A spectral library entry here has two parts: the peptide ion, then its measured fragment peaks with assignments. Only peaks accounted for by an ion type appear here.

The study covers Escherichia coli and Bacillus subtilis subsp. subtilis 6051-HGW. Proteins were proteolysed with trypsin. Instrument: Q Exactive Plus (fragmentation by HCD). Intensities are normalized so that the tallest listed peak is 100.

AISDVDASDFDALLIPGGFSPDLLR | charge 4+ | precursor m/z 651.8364
<peaks>
mz:185.129 h:18 assignment:b2
mz:187.071 h:5 assignment:int DA
mz:199.181 h:12 assignment:int LL-CO
mz:212.103 h:26 assignment:int PGG
mz:227.176 h:8 assignment:int LL
mz:263.103 h:5 assignment:int DF
mz:298.212 h:10 assignment:int ALL
mz:300.155 h:15 assignment:int DAL
mz:302.135 h:6 assignment:int SDV
mz:307.187 h:32 assignment:y5++
mz:359.171 h:10 assignment:int PGGF
mz:373.172 h:6 assignment:int VDAS
mz:387.187 h:9 assignment:b4
mz:401.286 h:26 assignment:y3
mz:413.242 h:7 assignment:int DALL
mz:417.162 h:6 assignment:int SDVD
mz:446.204 h:14 assignment:int PGGFS
mz:458.261 h:5 assignment:a5
mz:465.161 h:5 assignment:int SDFD
mz:486.258 h:10 assignment:b5
mz:516.315 h:14 assignment:y4
mz:520.779 h:10 assignment:y10-H2O++
mz:529.785 h:100 assignment:y10++
mz:586.329 h:12 assignment:y11++
mz:601.282 h:7 assignment:b6
mz:613.367 h:70 assignment:y5
mz:672.324 h:5 assignment:b7
mz:700.399 h:31 assignment:y6
mz:847.470 h:6 assignment:y7
mz:874.377 h:8 assignment:b9
mz:904.489 h:18 assignment:y8
mz:961.509 h:42 assignment:y9
mz:1058.562 h:83 assignment:y10
mz:1136.474 h:10 assignment:b11
mz:1189.506 h:6 assignment:b12-H2O
mz:1207.516 h:13 assignment:b12
</peaks>
Reliability: near certain

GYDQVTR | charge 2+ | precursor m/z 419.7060
<peaks>
mz:136.076 h:48 assignment:imm. Y
mz:175.119 h:9 assignment:y1
mz:193.097 h:100 assignment:a2
mz:221.092 h:11 assignment:b2
mz:244.092 h:5 assignment:int DQ
mz:259.140 h:2 assignment:y2-NH3
mz:276.167 h:11 assignment:y2
mz:279.097 h:2 assignment:int YD
mz:336.120 h:3 assignment:b3
mz:375.234 h:14 assignment:y3
mz:485.281 h:3 assignment:y4-H2O
mz:486.269 h:4 assignment:y4-NH3
mz:503.293 h:14 assignment:y4
mz:618.321 h:15 assignment:y5
</peaks>
Reliability: near certain

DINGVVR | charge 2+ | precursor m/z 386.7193
<peaks>
mz:72.081 h:10 assignment:imm. V
mz:86.097 h:32 assignment:imm. L/I
mz:87.056 h:3 assignment:imm. N
mz:88.040 h:7 assignment:a1
mz:175.119 h:11 assignment:y1
mz:201.123 h:100 assignment:a2
mz:229.118 h:6 assignment:b2
mz:257.161 h:3 assignment:y2-NH3
mz:271.140 h:3 assignment:int NGV
mz:274.186 h:5 assignment:y2
mz:430.278 h:11 assignment:y4
mz:527.292 h:6 assignment:y5-NH3
mz:544.320 h:26 assignment:y5
</peaks>
Reliability: very likely